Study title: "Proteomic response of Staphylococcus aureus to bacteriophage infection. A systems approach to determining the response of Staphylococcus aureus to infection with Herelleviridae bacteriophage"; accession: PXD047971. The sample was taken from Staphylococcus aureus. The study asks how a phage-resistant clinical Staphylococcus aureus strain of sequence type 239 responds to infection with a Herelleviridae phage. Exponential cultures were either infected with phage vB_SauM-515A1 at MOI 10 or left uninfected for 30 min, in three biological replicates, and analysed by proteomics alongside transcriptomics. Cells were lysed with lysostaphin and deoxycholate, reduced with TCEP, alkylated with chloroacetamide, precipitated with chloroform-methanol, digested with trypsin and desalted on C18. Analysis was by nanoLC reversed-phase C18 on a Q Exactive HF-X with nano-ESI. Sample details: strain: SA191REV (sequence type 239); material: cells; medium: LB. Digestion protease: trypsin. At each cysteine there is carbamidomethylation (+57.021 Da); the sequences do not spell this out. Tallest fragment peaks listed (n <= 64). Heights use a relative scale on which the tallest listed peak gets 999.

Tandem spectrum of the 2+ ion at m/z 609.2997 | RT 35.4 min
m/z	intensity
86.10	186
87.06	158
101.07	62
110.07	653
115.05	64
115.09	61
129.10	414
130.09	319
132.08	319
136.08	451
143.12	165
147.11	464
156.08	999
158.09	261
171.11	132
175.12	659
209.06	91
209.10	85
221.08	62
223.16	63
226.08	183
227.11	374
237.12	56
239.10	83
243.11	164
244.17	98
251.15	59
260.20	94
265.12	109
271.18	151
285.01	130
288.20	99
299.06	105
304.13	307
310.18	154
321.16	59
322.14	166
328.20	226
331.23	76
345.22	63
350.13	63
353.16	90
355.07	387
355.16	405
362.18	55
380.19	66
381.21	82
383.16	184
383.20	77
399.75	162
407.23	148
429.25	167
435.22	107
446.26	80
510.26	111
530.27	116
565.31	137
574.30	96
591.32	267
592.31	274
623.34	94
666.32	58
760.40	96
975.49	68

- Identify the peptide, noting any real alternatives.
  NQSQHIEAYK 99%

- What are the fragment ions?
  147.11 y1, 310.18 y2, 381.21 y3, 510.26 y4, 623.34 y5, 760.40 y6, 975.49 y8, 243.11 b2, 129.10 y1-18, 130.09 y1-17, 226.08 b2-17, 87.06 a1, 353.16 int. SQH, 362.18 int. HIE-18, 380.19 int. HIE, 86.10 L/I immonium, 101.07 Q immonium, 110.07 H immonium, 136.08 Y immonium

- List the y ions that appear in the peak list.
  y1, y2, y3, y4, y5, y6 and y8.